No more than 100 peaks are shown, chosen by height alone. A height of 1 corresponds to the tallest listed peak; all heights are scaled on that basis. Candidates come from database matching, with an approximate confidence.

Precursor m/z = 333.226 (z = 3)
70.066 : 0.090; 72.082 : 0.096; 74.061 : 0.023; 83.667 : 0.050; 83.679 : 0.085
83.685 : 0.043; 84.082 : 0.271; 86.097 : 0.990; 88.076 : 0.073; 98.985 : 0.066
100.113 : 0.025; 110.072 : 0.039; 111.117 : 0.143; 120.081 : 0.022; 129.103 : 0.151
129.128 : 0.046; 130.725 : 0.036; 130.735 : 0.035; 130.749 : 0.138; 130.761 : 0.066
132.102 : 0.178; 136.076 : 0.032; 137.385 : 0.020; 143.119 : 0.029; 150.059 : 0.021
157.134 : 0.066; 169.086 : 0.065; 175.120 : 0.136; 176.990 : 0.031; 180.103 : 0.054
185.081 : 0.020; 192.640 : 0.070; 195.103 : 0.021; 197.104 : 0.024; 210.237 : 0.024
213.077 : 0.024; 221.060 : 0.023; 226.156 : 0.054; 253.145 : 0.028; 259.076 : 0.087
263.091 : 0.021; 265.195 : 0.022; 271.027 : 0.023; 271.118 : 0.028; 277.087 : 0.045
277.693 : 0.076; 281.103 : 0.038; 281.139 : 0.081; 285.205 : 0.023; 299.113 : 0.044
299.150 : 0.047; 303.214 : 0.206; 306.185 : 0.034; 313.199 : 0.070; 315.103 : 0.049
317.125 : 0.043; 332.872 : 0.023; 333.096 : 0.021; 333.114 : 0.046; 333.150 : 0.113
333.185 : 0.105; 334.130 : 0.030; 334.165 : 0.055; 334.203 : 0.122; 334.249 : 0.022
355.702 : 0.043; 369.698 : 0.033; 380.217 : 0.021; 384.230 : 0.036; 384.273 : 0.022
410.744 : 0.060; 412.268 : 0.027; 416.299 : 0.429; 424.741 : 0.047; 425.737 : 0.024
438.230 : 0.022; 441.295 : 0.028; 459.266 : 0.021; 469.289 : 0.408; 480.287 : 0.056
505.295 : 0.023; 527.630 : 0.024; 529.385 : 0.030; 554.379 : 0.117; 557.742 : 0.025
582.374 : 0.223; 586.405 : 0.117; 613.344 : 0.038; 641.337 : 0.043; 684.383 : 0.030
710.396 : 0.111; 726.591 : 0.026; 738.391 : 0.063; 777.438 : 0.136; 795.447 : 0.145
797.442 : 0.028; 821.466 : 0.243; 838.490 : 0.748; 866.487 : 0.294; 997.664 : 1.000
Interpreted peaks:
72.082	imm V
84.082	imm K-NH3
86.097	imm L/I
175.120	y1
197.104	b2-NH3
265.195	y4 2+
285.205	a3
303.214	y2
313.199	b3
384.273	a4
412.268	b4
416.299	y3
441.295	a5
469.289	b5
529.385	y4
554.379	a6
582.374	b6
586.405	y5
997.664	precursor
Potential peptides:
1. GRVVGIIKR (confidence 0.99)
Backbone bonds with an ion: 6 of 8
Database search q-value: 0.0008
Protein: Exosome complex exonuclease RRP44 (DIS3, Q9Y2L1)
Location: 343-351
Species: Homo sapiens

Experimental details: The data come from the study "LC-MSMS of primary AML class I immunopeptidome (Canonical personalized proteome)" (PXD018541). Source organism: Homo sapiens. Sample details: material: xenograft tumor from NSG mouse; clinical group: acute myeloid leukemia; extract: MHC class I peptides. The peptides under study were measured in the absence of a protease digestion step. Instrument | Q Exactive HF.